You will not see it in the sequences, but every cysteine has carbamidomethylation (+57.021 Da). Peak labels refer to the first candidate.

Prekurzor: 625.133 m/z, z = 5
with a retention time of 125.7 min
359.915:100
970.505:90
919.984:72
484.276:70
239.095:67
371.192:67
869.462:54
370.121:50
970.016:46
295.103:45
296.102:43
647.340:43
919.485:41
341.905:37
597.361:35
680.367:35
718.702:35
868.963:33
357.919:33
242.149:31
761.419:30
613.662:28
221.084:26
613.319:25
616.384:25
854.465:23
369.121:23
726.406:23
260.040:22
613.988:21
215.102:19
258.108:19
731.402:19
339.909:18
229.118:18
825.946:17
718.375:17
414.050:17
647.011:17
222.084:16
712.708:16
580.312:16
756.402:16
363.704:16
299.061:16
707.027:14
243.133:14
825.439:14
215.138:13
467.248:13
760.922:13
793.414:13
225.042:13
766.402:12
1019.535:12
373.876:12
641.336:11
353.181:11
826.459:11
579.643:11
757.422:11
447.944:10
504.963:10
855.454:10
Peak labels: y5 at 616.38; y12++ at 760.92; y13++ at 825.44; y14++ at 868.96; y14+++ at 579.64; y15++ at 919.49; y15+++ at 613.32; y16++ at 970.02; y16+++ at 647.01; b2 at 242.15; b3 at 371.19; b4 at 484.28; b3-H2O at 353.18; b4-NH3 at 467.25; y13++ isotope at 825.95; y14++ isotope at 869.46; y15++ isotope at 919.98
Peptide: IQEITEQLDITTSEYEKEKLNERLAK (0.90)
Modifications: none
Matched intensity: 32%
Backbone bonds with an ion: 9 of 25
Measured neutral mass: 3120.629 Da
Stretches of unproven order: I1-Q2, T5-I10, Y15-N21, E22-K26

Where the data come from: The study covers Homo sapiens and Mus musculus. The protein sample was treated with trypsin for digestion. The experiment used Q Exactive as its mass spectrometer.